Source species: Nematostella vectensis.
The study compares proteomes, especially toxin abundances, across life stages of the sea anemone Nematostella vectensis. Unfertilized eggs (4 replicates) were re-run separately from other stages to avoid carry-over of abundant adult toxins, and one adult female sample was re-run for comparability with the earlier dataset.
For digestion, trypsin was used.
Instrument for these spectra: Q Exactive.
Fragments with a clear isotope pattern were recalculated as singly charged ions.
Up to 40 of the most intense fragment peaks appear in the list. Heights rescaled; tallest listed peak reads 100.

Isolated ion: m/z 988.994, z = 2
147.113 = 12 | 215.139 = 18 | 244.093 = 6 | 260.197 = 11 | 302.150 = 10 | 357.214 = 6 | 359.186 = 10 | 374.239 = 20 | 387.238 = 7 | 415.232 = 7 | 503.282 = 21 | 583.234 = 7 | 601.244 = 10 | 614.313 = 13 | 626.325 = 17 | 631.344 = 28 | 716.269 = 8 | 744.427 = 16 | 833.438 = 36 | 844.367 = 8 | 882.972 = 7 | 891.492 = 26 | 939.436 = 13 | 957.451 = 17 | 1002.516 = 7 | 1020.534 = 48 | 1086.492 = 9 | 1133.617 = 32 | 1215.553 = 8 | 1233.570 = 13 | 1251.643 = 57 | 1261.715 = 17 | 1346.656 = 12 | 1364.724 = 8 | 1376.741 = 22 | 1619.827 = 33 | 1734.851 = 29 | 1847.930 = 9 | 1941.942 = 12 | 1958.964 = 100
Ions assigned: 147.113 -> y1, 260.197 -> y2, 374.239 -> y3, 503.282 -> y4, 631.344 -> y5, 744.427 -> y6, 891.492 -> y7, 1020.534 -> y8, 1133.617 -> y9, 1261.715 -> y10, 1376.741 -> y11, 1619.827 -> y13, 1734.851 -> y14, 1847.930 -> y15, 601.244 -> b5, 716.269 -> b6, 844.367 -> b7, 957.451 -> b8, 1086.492 -> b9, 1233.570 -> b10, 1346.656 -> b11, 357.214 -> y3-NH3, 614.313 -> y5-NH3, 1002.516 -> y8-H2O, 583.234 -> b5-H2O, 939.436 -> b8-H2O, 1215.553 -> b10-H2O, 215.139 -> a2, 244.093 -> int(NE)
First choice: EIDNEDKIEFIQENLK
Chance of being right: 0.99
PTMs: none
Elemental formula: C86H137N21O32
Matched intensity: 64%
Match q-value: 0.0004
Protein: Tropomyosin (NEMVEDRAFT_v1g210012, A7SC63)
Residues: 182-197
Protein's organism: Nematostella vectensis
Precursor neutral mass: 1975.973 Da